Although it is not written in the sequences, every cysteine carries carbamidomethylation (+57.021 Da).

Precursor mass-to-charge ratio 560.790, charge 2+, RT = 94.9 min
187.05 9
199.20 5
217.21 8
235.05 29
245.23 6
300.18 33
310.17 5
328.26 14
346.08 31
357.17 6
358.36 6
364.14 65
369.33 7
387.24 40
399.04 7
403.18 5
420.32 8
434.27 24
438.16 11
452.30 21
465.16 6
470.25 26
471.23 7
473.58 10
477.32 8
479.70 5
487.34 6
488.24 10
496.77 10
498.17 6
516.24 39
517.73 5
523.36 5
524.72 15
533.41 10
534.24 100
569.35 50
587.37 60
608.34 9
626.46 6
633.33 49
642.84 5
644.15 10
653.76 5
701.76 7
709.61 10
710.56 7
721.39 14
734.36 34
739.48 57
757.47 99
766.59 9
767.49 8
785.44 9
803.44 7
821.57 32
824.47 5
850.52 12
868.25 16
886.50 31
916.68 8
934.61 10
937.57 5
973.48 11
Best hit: SVLSTVGIESE - 0.99
Mods: none | Formula: C47H81N11O20 | Explained intensity: 68% | Backbone bonds with an ion: 9 of 10 | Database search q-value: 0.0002 | Source protein: Large ribosomal subunit protein P2C (rpp203, O14317)
Fragment annotation: 534.24 (y5) | 757.47 (b8) | 364.14 (y3) | 587.37 (b6) | 739.48 (b8-H2O) | 569.35 (b6-H2O) | 633.33 (y6) | 387.24 (b4) | 734.36 (y7) | 300.18 (b3) | 821.57 (y8) | 346.08 (y3-H2O) | 886.50 (b9) | 235.05 (y2) | 470.25 (b5-H2O) | 973.48 (b10) | 488.24 (b5) | 934.61 (y9) | 187.05 (b2) | 477.32 (y4) | 803.44 (y8-H2O) | 369.33 (b4-H2O) | 471.23 (b5-H2O isotope) | 626.46 (b7-H2O)

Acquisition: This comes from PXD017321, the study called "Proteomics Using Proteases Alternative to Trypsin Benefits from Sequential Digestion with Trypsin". This one is from Schizosaccharomyces pombe OY26. Experimental condition: strain: oy26; material: whole cell lysate; extract: in-gel digest with GluC. enzyme=Glu-C. Data were collected with CID fragmentation on LTQ Orbitrap Elite. Fragment tolerance: 0.5 m/z.